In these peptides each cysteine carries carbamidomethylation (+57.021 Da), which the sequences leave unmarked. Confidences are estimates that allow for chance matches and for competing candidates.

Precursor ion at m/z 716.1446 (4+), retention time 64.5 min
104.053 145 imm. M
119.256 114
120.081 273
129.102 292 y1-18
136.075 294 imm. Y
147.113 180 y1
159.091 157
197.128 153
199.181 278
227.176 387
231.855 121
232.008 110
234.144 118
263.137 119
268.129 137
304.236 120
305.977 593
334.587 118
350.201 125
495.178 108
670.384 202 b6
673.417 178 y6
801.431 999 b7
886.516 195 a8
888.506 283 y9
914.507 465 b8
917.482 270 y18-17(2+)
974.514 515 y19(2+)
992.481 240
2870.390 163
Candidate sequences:
- ADRIITMLPTSINAIEAYSGAN[+0.9840]GILKK | toss-up, 55%
Precursor neutral mass: 2860.549 Da

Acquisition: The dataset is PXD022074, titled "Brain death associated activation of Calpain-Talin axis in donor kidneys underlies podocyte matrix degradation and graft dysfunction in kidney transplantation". Sampled organism(s): Homo sapiens. Conditions of this sample: run type: fraction series; material: kidney cortex biopsy, pooled; fraction: gel slice 17. Proteins were digested with trypsin. Recorded on Q Exactive HF.